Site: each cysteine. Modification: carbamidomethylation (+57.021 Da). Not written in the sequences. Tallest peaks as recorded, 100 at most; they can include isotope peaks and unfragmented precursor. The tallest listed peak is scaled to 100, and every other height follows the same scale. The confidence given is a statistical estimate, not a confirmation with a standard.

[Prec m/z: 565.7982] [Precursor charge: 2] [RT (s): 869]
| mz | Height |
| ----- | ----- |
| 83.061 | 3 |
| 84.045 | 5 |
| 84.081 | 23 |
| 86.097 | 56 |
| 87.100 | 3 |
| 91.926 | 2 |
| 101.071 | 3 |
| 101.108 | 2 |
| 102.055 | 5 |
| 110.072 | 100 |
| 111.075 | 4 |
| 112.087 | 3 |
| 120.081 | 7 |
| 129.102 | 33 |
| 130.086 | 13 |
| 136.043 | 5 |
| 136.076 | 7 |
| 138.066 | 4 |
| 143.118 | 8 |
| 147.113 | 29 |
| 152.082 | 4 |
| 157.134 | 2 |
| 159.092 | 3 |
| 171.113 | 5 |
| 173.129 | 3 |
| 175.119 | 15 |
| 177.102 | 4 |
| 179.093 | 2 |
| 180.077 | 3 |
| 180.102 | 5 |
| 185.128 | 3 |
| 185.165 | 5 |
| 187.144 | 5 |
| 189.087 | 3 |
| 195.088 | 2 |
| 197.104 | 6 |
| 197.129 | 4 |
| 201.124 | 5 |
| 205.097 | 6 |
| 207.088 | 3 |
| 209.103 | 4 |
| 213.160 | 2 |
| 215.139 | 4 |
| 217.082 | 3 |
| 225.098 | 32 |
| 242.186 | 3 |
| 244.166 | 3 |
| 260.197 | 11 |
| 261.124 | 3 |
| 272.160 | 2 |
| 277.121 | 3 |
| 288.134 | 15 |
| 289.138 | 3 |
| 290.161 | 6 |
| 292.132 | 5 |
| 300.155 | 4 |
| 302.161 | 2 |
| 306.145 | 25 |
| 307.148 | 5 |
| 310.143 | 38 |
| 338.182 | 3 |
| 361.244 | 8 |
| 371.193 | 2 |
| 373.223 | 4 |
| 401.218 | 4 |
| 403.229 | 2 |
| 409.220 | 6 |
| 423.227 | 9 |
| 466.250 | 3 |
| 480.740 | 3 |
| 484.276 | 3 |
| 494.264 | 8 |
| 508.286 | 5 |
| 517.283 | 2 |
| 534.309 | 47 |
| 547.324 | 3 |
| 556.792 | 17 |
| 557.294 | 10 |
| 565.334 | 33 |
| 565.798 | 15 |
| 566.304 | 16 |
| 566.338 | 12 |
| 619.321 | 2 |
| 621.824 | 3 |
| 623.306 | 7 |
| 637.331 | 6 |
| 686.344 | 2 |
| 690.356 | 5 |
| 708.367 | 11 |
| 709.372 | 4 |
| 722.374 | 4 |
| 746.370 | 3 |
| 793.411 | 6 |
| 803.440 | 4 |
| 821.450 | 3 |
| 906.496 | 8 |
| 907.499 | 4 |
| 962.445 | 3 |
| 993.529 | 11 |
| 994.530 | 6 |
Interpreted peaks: 147.113 [y1] | 310.143 [y2] | 423.227 [y3] | 494.264 [y4] | 623.306 [y5] | 722.374 [y6] | 793.411 [y7] | 906.496 [y8] | 993.529 [y9] | 225.098 [b2] | 338.182 [b3] | 409.220 [b4] | 508.286 [b5] | 637.331 [b6] | 708.367 [b7] | 821.450 [b8] | 129.102 [y1-H2O] | 130.086 [y1-NH3] | 292.132 [y2-H2O] | 207.088 [b2-H2O] | 619.321 [b6-H2O] | 690.356 [b7-H2O] | 803.440 [b8-H2O] | 197.104 [a2] | 556.792 [parent-H2O²⁺] | 565.798 [parent²⁺] | 143.118 [internal AV-CO] | 157.134 [internal LA-CO] | 171.113 [internal AV] | 173.129 [internal SL-CO] | 185.128 [internal LA] | 201.124 [internal SL] | 272.160 [internal SLA] | 277.121 [internal IM[Dioxidation]] | 300.155 [internal AVE] | 371.193 [internal AVEA] | 84.045 [E-H2O immonium] | 84.081 [K-NH3 immonium] | 86.097 [L/I immonium] | 101.108 [K immonium] | 102.055 [E immonium] | 110.072 [H immonium] | 87.100 [L/I immonium M+1] | 111.075 [H immonium M+1] | 557.294 [parent-H2O²⁺ M+1] | 566.304 [parent²⁺ M+1] | 709.372 [b7 M+1] | 907.499 [y8 M+1] | 994.530 [y9 M+1]
Suggested sequence: HSLAVEAIM[Dioxidation]K
Certainty: high
Modifications: dioxidation on M9 | Elemental formula: C48H83N13O16S | Monoisotopic mass: 1129.5801 Da | Precursor error: +1.5 ppm | Intensity explained: 64% | Protein's organism: Acetivibrio thermocellus | Observed mass: 1129.582 Da | Stretches of unproven order: none

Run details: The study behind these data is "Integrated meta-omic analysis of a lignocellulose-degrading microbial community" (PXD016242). The peptides come from proteins digested with trypsin. Data were collected with HCD fragmentation on Q Exactive.